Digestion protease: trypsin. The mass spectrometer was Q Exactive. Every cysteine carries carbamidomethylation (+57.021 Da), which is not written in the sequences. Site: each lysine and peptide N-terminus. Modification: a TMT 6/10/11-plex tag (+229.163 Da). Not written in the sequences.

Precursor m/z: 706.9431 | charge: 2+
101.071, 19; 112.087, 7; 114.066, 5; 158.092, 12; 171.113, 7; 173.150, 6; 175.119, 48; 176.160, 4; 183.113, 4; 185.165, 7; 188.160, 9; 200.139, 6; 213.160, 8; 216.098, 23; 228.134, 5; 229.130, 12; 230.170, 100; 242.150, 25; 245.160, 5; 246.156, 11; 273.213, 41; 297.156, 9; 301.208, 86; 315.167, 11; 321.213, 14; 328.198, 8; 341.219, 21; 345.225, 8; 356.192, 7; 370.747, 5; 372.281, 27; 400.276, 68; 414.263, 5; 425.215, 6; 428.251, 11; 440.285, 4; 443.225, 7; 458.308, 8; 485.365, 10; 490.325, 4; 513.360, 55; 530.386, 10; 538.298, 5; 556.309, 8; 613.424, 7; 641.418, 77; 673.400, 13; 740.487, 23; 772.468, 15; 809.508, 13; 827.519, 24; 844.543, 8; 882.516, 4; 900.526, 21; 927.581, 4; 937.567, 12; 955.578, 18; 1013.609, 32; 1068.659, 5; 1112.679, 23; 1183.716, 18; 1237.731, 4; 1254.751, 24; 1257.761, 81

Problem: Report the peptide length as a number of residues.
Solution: 11 residues long.

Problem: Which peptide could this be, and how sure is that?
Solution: AVIQVSQIVAR
Match confidence: confident

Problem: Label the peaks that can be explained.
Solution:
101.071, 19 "imm(Q)"; 112.087, 7 "imm(R-NH3)"; 114.066, 5 "?"; 158.092, 12 "y1-NH3"; 171.113, 7 "int. VA"; 173.150, 6 "?"; 175.119, 48 "y1"; 176.160, 4 "?"; 183.113, 4 "?"; 185.165, 7 "int. VI-CO"; 188.160, 9 "?"; 200.139, 6 "int. QV-CO"; 213.160, 8 "int. VI"; 216.098, 23 "int. SQ"; 228.134, 5 "int. QV"; 229.130, 12 "y2-NH3"; 230.170, 100 "cleaved tag"; 242.150, 25 "int. IQ"; 245.160, 5 "?"; 246.156, 11 "y2"; 273.213, 41 "a1"; 297.156, 9 "int. QVS-H2O"; 301.208, 86 "b1"; 315.167, 11 "int. QVS"; 321.213, 14 "?"; 328.198, 8 "y3-NH3"; 341.219, 21 "int. VIQ"; 345.225, 8 "y3"; 356.192, 7 "?"; 370.747, 5 "?"; 372.281, 27 "a2"; 400.276, 68 "b2"; 414.263, 5 "?"; 425.215, 6 "?"; 428.251, 11 "int. IQVS"; 440.285, 4 "int. VIQV"; 443.225, 7 "int. QVSQ"; 458.308, 8 "y4"; 485.365, 10 "a3"; 490.325, 4 "?"; 513.360, 55 "b3"; 530.386, 10 "?"; 538.298, 5 "?"; 556.309, 8 "?"; 613.424, 7 "a4"; 641.418, 77 "b4"; 673.400, 13 "y6"; 740.487, 23 "b5"; 772.468, 15 "y7"; 809.508, 13 "b6-H2O"; 827.519, 24 "b6"; 844.543, 8 "?"; 882.516, 4 "y8-H2O"; 900.526, 21 "y8"; 927.581, 4 "a7"; 937.567, 12 "b7-H2O"; 955.578, 18 "b7"; 1013.609, 32 "y9"; 1068.659, 5 "b8"; 1112.679, 23 "y10"; 1183.716, 18 "?"; 1237.731, 4 "?"; 1254.751, 24 "?"; 1257.761, 81 "?"

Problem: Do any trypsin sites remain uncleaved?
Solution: Zero.

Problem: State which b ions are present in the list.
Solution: b1, b2, b3, b4, b5, b6, b7 and b8.

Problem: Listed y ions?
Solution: y1, y2, y3, y4, y6, y7, y8, y9 and y10.

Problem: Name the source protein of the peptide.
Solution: L-xylulose reductase (DCXR, Q7Z4W1), residues 110 to 120.